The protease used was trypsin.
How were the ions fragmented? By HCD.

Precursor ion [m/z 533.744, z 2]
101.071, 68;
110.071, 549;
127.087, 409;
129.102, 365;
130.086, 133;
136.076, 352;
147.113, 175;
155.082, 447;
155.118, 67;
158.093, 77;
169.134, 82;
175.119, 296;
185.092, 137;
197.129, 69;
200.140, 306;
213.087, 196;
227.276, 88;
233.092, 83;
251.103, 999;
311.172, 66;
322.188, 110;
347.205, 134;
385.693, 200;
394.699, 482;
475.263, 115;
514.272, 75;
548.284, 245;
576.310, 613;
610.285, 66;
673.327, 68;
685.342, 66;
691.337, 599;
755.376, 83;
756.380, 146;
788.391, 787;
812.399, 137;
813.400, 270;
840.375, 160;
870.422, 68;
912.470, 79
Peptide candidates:
1. DYPDTQATR - confident, 99%
Chemical formula: C44H67N13O18
Theoretical neutral mass: 1065.4727 Da
Order taken from the database: D1-Y2, A7-T8
Identified fragments:
101.071, 68 imm. Q;
110.071, 549 none;
127.087, 409 none;
129.102, 365 none;
130.086, 133 none;
136.076, 352 imm. Y;
147.113, 175 none;
155.082, 447 none;
155.118, 67 none;
158.093, 77 y1-NH3;
169.134, 82 none;
175.119, 296 y1;
185.092, 137 int(PD-CO);
197.129, 69 none;
200.140, 306 none;
213.087, 196 int(PD);
227.276, 88 none;
233.092, 83 none;
251.103, 999 a2;
311.172, 66 none;
322.188, 110 none;
347.205, 134 y3;
385.693, 200 y7-H2O++;
394.699, 482 y7++;
475.263, 115 y4;
514.272, 75 none;
548.284, 245 none;
576.310, 613 y5;
610.285, 66 none;
673.327, 68 y6-H2O;
685.342, 66 none;
691.337, 599 y6;
755.376, 83 none;
756.380, 146 none;
788.391, 787 y7;
812.399, 137 none;
813.400, 270 none;
840.375, 160 none;
870.422, 68 none;
912.470, 79 none